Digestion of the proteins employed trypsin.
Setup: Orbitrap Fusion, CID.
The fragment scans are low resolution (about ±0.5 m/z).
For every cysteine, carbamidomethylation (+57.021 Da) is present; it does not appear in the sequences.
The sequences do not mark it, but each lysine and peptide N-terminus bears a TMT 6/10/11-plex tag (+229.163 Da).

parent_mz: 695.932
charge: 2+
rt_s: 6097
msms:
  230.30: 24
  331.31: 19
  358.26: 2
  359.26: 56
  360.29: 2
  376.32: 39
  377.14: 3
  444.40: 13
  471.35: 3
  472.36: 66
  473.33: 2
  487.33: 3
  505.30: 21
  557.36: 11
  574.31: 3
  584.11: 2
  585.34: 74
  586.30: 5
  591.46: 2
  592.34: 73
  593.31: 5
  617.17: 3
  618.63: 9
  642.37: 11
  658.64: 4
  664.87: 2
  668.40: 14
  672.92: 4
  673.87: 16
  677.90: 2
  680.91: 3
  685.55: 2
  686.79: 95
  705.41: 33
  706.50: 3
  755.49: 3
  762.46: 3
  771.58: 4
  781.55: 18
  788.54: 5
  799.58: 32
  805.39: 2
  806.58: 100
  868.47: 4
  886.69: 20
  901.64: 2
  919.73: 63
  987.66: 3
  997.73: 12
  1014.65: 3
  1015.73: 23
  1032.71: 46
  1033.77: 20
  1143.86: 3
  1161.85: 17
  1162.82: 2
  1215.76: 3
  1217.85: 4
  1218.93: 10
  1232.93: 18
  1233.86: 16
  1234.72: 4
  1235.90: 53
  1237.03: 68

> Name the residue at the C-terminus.
Lysine, symbol K.

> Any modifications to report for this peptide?
The answer is no.

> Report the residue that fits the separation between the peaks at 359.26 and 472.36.
The residue mass of leucine or isoleucine (L/I) is 113.08, which matches the gap of 113.10.

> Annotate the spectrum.
a1 = 331.31, y1-H2O = 358.26, b1 = 359.26, b1 13C = 360.29, y1 = 376.32, y1 13C = 377.14, a2 = 444.40, b2 = 472.36, b2 13C = 473.33, y2-H2O = 487.33, y2 = 505.30, a3 = 557.36, y3-H2O = 574.31, b3 = 585.34, b3 13C = 586.30, y3 = 592.34, y3 13C = 593.31, b4-H2O = 668.40, p-H2O(2+) = 686.79, y4 = 705.41, y4 13C = 706.50, a5 = 771.58, b5-H2O = 781.55, y5-H2O = 788.54, b5 = 799.58, y5 = 806.58, b6-H2O = 868.47, b6 = 886.69, y6-H2O = 901.64, y6 = 919.73, a7 = 987.66, b7-H2O = 997.73, y7-H2O = 1014.65, b7 = 1015.73, y7 = 1032.71, y7 13C = 1033.77

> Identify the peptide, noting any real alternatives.
ELLTLSEK
Estimated confidence: high, 99%
Next best: nothing close

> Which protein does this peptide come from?
40S ribosomal protein S9-2 (PAPYR_5108, A0ABQ8UIJ8), residues 55 to 62.